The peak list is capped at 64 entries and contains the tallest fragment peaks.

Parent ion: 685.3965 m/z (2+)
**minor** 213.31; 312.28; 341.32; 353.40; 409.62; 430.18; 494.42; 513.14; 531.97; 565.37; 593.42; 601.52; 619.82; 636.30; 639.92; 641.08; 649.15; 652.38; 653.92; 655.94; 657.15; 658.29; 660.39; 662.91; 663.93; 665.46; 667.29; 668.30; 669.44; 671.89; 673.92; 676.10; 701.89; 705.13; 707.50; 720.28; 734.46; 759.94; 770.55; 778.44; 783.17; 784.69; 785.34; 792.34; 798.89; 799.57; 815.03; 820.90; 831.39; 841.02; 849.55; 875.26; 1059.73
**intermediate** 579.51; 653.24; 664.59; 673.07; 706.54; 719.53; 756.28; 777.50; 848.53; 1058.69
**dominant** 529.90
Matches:
1. VLVPLAAPSM[+15.9949]SVR[+14.0157] - 99%
Modified residues: oxidation on M10 and methylation on R13
Formula: C61H108N16O17S
Share of listed intensity explained: 55%
Bond coverage: 4 of 12
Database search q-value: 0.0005
Protein: Protein capicua homolog (CIC, Q96RK0)
Residues: 1831-1843
Protein's organism: Homo sapiens
Observed mass: 1368.778 Da
Residues the ladder does not order: V1-L2, P4-A6, P8-R13
Identified fragments: y10(2+) at 529.90; y11(2+) at 579.51; b6 at 593.42; b7 at 664.59; b7+i at 665.46; y6 at 706.54; y6+i at 707.50; y7 at 777.50; y7+i at 778.44; y10 at 1058.69; y10+i at 1059.73

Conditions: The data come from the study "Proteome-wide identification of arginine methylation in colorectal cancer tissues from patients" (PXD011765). Taxon: Homo sapiens. Conditions of this sample: material: colon tumour tissue, pooled from 10 patients; clinical group: colorectal cancer stage II and III. enzyme=trypsin. Mass spectrometer LTQ Orbitrap Velos, fragmentation CID. The fragment scans are low resolution (about ±0.5 m/z).